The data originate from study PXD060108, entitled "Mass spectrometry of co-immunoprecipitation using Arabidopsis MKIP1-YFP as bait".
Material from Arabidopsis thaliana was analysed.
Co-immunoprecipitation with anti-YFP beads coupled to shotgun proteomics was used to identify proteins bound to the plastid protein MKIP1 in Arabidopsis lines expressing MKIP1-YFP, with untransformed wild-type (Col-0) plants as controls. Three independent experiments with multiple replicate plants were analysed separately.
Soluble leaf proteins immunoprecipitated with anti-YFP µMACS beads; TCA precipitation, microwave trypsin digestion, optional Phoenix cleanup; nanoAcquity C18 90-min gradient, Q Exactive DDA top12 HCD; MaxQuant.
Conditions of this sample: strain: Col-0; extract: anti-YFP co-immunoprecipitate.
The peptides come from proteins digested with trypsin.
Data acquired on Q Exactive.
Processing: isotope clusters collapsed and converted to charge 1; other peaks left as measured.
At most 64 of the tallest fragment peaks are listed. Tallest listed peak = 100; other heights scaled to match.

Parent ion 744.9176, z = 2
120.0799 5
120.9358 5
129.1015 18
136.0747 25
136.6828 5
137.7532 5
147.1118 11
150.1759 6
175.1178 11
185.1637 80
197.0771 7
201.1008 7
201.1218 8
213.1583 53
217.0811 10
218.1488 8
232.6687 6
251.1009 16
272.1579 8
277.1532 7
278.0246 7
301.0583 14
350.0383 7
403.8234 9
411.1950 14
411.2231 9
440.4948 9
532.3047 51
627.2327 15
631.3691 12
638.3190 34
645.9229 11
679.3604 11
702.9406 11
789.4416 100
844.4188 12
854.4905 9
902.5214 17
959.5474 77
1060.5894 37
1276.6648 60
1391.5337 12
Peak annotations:
147.1118	y1
218.1488	y2
532.3047	y6
631.3691	y7
789.4416	y9
902.5214	y10
959.5474	y11
1060.5894	y12
1276.6648	y14
213.1583	b2
129.1015	y1-H2O
201.1218	y2-NH3
679.3604	y15-H2O++
411.2231	b4-H2O
185.1637	a2
217.0811	internal-SE
272.1579	internal-TGI
First choice: LVSETGIGTVASGVAK (confident)
Molecular formula: C64H113N17O23
Monoisotopic mass: 1487.8195 Da
Error: +0.8 ppm
Backbone bonds with an ion: 9 of 15
Precursor neutral mass: 1487.821 Da